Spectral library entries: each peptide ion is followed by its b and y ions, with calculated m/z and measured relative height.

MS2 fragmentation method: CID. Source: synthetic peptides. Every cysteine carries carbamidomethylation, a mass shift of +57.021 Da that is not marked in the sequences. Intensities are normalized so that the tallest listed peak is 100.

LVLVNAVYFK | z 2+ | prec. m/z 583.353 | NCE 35
213.160 25 b2
294.181 4 y2
326.244 14 b3
425.312 9 b4
457.245 16 y3
477.276 22 y8^2
526.811 2 y9^2
539.355 3 b5
556.313 8 y4
610.392 4 b6
627.350 6 y5
709.461 7 b7
741.393 38 y6
840.461 32 y7
872.524 3 b8
953.545 100 y8
1019.592 2 b9
1052.614 2 y9

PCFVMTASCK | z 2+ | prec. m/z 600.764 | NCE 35
258.091 35 b2
307.143 4 y2
394.175 10 y3
398.688 1 y7^2
405.159 22 b3
465.213 12 y4
472.222 8 y8^2
504.228 19 b4
552.238 10 y9^2
566.260 27 y5
635.268 8 b5
697.301 44 y6
736.316 4 b6
796.369 40 y7
807.353 4 b7
894.385 2 b8
943.438 100 y8
1054.416 8 b9
1103.468 14 y9

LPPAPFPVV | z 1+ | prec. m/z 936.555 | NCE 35
314.207 33 y3
379.234 7 b4
461.276 5 y4
476.287 2 b5
558.329 99 y5
623.355 66 b6
629.366 4 y6
720.408 4 b7
726.419 65 y7
819.476 68 b8
823.471 100 y8

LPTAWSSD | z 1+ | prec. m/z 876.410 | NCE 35
308.109 2 y3
312.192 5 b3
383.229 23 b4
494.188 17 y4
565.225 9 y5
569.308 100 b5
656.340 51 b6
666.273 9 y6
743.372 23 b7
763.326 37 y7

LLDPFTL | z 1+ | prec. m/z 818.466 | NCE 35
342.202 2 b3
380.218 2 y3
439.255 1 b4
477.271 91 y4
586.324 27 b5
592.298 44 y5
687.371 100 b6
705.382 2 y6

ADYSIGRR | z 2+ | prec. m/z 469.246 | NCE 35
175.119 3 y1
251.166 2 y4^2
294.682 1 y5^2
376.214 100 y6^2
388.242 2 y3
433.728 1 y7^2
763.373 3 b7